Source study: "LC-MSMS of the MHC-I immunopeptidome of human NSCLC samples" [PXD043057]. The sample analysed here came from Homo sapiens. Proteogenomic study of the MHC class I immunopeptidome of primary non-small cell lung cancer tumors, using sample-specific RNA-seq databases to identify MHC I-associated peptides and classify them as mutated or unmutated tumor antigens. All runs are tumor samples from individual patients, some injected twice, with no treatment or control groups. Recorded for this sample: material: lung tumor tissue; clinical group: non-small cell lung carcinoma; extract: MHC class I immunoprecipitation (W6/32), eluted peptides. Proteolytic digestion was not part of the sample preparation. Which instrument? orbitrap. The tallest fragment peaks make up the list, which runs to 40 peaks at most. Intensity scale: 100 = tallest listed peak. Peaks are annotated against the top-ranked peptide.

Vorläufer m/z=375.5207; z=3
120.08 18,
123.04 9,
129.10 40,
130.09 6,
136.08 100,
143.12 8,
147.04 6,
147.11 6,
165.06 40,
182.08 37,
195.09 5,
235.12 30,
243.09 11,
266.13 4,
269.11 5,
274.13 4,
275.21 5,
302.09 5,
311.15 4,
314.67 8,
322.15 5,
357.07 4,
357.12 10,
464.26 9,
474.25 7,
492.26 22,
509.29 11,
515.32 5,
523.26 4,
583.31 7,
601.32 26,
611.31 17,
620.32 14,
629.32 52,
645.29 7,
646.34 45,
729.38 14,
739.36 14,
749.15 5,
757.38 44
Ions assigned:
182.08: y_1
269.11: y_2
235.12: b_2
322.15: b_3
492.26: b_5
629.32: b_6
757.38: b_7
474.25: b_5-18
611.31: b_6-18
739.36: b_7-18
464.26: a_5
601.32: a_6
729.38: a_7
195.09: internal-GH
266.13: internal-HQ
620.32: internal-PSLGHQ
136.08: Imm-Y
Leading candidate: HPSLGHQVSY
Probability: 0.99
Elemental formula: C50H73N15O15 | Theoretical neutral mass: 1123.5411 Da | Share of listed intensity explained: 60% | Bond coverage: 7 of 9 | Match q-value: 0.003 | Taxon: Homo sapiens | Residues whose order the peaks leave open: H1-P2, L4-G5